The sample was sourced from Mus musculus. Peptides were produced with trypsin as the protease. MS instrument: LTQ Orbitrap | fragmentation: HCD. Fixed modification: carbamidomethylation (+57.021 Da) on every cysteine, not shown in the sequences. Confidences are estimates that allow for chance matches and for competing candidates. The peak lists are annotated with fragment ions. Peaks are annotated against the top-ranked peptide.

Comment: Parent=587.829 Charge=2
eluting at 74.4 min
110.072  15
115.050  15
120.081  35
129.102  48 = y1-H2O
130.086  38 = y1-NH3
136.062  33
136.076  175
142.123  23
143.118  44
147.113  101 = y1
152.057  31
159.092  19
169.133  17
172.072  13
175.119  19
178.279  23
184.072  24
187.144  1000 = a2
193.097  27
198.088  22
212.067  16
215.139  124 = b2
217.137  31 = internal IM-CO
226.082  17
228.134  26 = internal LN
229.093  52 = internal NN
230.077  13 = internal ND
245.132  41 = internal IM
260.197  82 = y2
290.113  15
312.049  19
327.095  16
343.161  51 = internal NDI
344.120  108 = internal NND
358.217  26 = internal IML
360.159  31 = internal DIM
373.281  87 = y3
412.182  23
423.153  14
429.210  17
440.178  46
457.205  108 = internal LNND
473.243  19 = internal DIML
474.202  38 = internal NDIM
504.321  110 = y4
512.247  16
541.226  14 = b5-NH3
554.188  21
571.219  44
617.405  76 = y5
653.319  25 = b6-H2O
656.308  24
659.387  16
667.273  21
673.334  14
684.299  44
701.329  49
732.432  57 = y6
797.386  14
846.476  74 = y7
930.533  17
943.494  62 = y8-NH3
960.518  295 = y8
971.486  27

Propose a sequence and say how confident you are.
  TLNNDIMLIK (confidence 0.99)

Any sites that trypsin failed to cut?
No site was missed.

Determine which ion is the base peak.
At m/z 187.144 the ion is a2, which denotes the first 2 residues (TL), charge 1+, minus CO.

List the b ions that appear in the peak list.
b2.